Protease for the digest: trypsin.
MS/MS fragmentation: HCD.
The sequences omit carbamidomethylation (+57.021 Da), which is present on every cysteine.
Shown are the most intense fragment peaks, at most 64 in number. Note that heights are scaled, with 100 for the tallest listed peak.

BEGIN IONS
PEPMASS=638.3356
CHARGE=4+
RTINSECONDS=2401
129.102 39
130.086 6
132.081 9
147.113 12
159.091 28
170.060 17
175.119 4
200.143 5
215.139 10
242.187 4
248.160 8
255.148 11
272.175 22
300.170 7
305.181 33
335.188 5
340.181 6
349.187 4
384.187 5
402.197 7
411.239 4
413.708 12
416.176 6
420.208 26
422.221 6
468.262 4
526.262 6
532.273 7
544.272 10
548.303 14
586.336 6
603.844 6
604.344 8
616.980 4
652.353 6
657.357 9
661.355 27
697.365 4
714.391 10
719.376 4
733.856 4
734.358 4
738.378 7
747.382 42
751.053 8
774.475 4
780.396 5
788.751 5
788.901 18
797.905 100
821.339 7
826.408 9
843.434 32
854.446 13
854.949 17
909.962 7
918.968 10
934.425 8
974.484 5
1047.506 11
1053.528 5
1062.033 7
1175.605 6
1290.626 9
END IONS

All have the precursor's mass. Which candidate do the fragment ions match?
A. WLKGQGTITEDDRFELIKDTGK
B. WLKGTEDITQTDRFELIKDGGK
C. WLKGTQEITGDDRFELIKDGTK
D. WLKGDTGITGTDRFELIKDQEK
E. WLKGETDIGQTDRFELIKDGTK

C, that is, WLKGTQEITGDDRFELIKDGTK. b and y ions with a match: 11 for A, 6 for B, 21 for C, 5 for D and 12 for E.

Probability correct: 0.99
Peak assignments: y14^2 at 797.905 | y13^2 at 747.382 | y1-H2O at 129.102 | y3 at 305.181 | b7 at 843.434 | immonium W at 159.091 | y11^2 at 661.355 | y4 at 420.208 | a2 at 272.175 | y14-H2O^2 at 788.901 | y15^2 M+1 at 854.949 | y5 at 548.303 | y15^2 at 854.446 | b7-NH3^2 at 413.708 | y1 at 147.113 | y16^2 at 918.968 | IT internal at 215.139 | b6 at 714.391 | b7-NH3 at 826.408 | y2 at 248.160 | y10^2 M+1 at 604.344 | y20^3 at 751.053 | y4-H2O at 402.197 | y19^2 at 1062.033 | b2 at 300.170 | y14^3 at 532.273 | y13-H2O^2 at 738.378 | y16-H2O^2 at 909.962 | b7^2 at 422.221 | b5 at 586.336 | GTQE internal at 416.176 | y11-H2O^2 at 652.353 | y10^2 at 603.844 | y1-NH3 at 130.086 | y17-NH3^2 at 974.484 | y19-NH3^2 at 1053.528 | y21^3 at 788.751 | b6-NH3 at 697.365 | b4-NH3 at 468.262 | y7 at 774.475 | LK internal at 242.187 | b6-NH3^2 at 349.187 | b3-NH3 at 411.239